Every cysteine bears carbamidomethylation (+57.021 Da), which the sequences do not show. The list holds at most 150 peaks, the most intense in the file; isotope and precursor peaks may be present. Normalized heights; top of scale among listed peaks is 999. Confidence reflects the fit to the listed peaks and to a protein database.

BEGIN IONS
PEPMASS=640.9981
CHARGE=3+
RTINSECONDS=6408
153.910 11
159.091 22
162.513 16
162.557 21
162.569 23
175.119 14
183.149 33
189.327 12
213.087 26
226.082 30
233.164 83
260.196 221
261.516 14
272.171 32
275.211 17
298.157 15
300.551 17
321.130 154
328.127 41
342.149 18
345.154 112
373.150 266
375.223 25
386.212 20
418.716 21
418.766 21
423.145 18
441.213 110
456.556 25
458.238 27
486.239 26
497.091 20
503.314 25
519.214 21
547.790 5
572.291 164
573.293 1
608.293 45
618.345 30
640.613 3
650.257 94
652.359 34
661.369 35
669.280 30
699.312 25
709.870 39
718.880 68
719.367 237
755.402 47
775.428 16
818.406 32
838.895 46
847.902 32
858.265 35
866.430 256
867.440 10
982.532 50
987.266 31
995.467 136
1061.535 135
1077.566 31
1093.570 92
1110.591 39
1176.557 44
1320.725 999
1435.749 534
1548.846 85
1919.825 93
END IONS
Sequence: (-17.03)-QNFIDPLQNLHDKDLK (0.99)
Mods: cyclisation to pyroglutamate on the N-terminus
Calculated mass: 1919.9741 Da
Matched intensity: 53%
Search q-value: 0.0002
Peaks accounted for: 1320.725 [y11], 1435.749 [y12], 373.150 [b3], 260.196 [y2], 345.154 [a3], 1093.570 [y9-NH3], 1548.846 [y13], 982.532 [y8], 755.402 [y6], 709.870 [y12-NH3++], 1110.591 [y9], 652.359 [y11-NH3++], 226.082 [b2], 618.345 [y5], 458.238 [a4], 213.087 [int DP], 486.239 [b4], 503.314 [y4], 375.223 [y3]

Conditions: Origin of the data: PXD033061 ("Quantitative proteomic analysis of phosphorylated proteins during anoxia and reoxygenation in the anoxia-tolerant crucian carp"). Origin (species): Carassius carassius. The sample: material: brain; extract: phosphopeptides (TiO2 enrichment). Enzymatic digestion was performed using trypsin. Data were collected on Q Exactive.